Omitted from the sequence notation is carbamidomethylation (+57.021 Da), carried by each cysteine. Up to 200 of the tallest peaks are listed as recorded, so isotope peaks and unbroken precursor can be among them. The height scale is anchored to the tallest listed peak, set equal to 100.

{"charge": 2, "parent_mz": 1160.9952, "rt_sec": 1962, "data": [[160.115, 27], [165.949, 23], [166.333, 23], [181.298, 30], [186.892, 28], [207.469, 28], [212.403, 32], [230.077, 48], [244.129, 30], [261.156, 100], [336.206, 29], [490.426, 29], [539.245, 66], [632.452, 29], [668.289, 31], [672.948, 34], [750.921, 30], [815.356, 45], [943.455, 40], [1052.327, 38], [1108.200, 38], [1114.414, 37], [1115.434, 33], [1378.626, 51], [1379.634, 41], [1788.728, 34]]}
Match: NDGPTDDDLGNYTKFEYDNK
Confidence in the match: probable
Monoisotopic mass: 2319.9768 Da; Explained intensity: 46%; Backbone bonds with an ion: 7 of 19; From protein: Uncharacterized protein (Fjoh_0601, A5FMD1); Location: 643-662; Species: Flavobacterium johnsoniae; Stretches of unproven order: N1-D2, G3-L9, G10-T13, Y17-D18, N19-K20
Fragment annotation: {"261.156": "y2", "539.245": "y4", "1378.626": "y11", "230.077": "b2", "815.356": "y6", "1379.634": "y11 iso1", "943.455": "y7", "668.289": "y5", "244.129": "y2-NH3"}

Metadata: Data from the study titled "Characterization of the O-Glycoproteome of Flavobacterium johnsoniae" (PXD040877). This sample is of Flavobacterium johnsoniae UW101 origin. Experimental condition: strain: UW101; extract: SDS-PAGE gel bands, trypsin digest. For digestion, trypsin was used. MS/MS acquired on Orbitrap Fusion Lumos.